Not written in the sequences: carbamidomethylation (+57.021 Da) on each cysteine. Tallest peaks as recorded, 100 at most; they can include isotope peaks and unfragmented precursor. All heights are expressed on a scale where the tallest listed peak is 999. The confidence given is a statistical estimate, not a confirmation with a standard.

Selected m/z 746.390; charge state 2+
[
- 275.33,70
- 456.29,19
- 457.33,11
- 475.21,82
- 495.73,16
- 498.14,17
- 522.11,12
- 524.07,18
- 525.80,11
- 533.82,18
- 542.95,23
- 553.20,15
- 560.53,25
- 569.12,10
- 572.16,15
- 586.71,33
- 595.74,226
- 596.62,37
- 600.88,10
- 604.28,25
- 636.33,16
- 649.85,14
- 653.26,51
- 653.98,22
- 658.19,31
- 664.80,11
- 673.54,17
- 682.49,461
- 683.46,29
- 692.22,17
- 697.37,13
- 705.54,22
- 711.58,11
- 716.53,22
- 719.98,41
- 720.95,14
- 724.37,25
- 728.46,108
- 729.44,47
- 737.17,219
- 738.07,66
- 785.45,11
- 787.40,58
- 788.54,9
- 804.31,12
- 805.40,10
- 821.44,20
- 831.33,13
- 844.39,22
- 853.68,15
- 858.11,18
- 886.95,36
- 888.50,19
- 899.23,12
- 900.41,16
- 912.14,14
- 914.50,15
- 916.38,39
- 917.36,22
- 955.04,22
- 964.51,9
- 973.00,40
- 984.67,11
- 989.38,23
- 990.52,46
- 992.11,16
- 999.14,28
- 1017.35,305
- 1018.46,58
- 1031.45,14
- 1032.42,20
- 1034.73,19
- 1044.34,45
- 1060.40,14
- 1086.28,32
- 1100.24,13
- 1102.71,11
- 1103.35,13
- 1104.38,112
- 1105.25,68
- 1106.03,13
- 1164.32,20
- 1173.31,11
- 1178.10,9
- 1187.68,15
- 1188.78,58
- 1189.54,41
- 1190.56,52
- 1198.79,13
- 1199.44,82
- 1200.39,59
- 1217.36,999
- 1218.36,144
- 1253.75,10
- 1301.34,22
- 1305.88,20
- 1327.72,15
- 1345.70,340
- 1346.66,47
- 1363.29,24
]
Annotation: 475.21: y(4); 604.28: y(5); 990.52: y(8); 1190.56: y(10); 595.74: y(10)^2+; 653.26: y(11)^2+; 658.19: b(6); 787.40: b(7); 1017.35: b(9); 1104.38: b(10); 1217.36: b(11); 1345.70: b(12); 1199.44: b(11)-18; 989.38: a(9); 737.17: p-18^2+; 788.54: b(7) M+1; 1018.46: b(9) M+1; 1105.25: b(10) M+1; 1218.36: b(11) M+1; 1346.66: b(12) M+1
Best hit: SVDAERETESLKK, probability 99%
Mods: none
Theoretical neutral mass: 1490.7577 Da
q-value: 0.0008
Precursor neutral mass: 1490.765 Da
Order taken from the database: S1-V2, A4-E5

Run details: Sample origin: Trichococcus patagoniensis. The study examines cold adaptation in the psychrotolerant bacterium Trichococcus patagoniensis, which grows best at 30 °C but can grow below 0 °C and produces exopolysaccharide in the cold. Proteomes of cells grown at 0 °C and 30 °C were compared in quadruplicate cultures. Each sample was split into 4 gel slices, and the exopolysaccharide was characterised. Sample conditions: strain: DSM 18806T; material: cells; treatment: growth at 0 °C; extract: French press lysate, in-gel tryptic digest; fraction: gel slice a. Peptides were generated by digestion with trypsin. Instrument: LTQ Orbitrap (fragmentation by CID). The fragment scans are low resolution (about ±0.5 m/z).